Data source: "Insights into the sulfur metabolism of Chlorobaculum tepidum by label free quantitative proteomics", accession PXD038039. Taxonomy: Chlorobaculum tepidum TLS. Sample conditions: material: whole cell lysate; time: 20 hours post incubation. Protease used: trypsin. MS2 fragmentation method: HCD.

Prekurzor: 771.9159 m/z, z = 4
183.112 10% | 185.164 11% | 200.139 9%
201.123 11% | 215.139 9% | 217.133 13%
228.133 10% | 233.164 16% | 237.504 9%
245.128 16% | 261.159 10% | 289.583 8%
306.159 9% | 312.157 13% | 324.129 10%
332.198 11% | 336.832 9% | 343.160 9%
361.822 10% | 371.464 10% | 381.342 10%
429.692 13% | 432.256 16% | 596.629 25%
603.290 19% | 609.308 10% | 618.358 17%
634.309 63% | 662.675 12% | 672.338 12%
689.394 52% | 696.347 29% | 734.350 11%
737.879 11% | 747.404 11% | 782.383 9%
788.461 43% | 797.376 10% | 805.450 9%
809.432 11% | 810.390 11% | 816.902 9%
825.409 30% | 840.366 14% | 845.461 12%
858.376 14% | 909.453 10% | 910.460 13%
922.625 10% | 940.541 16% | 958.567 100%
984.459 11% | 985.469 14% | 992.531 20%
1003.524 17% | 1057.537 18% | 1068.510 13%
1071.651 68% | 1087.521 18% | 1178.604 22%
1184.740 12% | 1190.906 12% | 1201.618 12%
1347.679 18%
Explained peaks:
618.358,y5
689.394,y6
788.461,y7
958.567,y9
1071.651,y10
1184.740,y11
940.541,y17^2
858.376,b8
429.692,b8^2
1068.510,b10
603.290,b11^2
825.409,b15^2
634.309,b17^3
840.366,b8-18
816.902,b15-17^2
183.112,internal SI-18
200.139,internal NI-28
201.123,internal SI
215.139,internal IT
228.133,internal NI
233.164,internal IF-28
261.159,internal IF
696.347,internal PSIFHN
Peptide: M(ox)NHTSGITPLHPSIFHNILGLVALQTTR
Posterior probability: 0.90
PTMs: oxidation on M1 | Formula: C137H222N40O39S | Monoisotopic mass: 3083.6339 Da | Mass error: +0.2 ppm | Bonds covered: 10 of 27 | Source protein: Purine nucleoside phosphorylase (CT0026, Q8KGE2) | Observed mass: 3083.634 Da | Order not fixed by the main ion series: M1-T8, P9-L10, P12-F15, H16-N17, G20-L21, L24-R28